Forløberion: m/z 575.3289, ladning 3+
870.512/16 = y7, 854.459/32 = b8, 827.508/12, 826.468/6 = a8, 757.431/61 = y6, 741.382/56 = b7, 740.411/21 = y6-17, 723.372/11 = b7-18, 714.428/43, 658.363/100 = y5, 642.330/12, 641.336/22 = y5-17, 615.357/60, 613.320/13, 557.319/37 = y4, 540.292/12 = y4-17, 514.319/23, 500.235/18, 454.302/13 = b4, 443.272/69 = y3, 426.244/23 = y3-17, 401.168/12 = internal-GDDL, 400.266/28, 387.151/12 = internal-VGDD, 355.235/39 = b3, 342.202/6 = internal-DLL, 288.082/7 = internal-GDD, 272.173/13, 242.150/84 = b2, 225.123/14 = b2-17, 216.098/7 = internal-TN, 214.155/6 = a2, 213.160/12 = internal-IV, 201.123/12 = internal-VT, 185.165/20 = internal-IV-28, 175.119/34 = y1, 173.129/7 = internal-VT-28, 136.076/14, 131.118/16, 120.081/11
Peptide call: IQIVGDDLLVTNPK(carb)R (prob. 0.90)
Theoretical neutral mass: 1722.9628 Da
Matched intensity: 74%
Bonds covered: 10 of 14
Protein: Enolase (DPMN_159151, A0A9D4IQG2)
Position in protein: 314-328
Species: Dreissena polymorpha
Order not fixed by the main ion series: I1-Q2, G5-D7, P13-K14

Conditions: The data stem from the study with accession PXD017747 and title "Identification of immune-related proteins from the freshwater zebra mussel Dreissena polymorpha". organism=Dreissena polymorpha. Digestion was done with trypsin. The instrument was Q Exactive HF.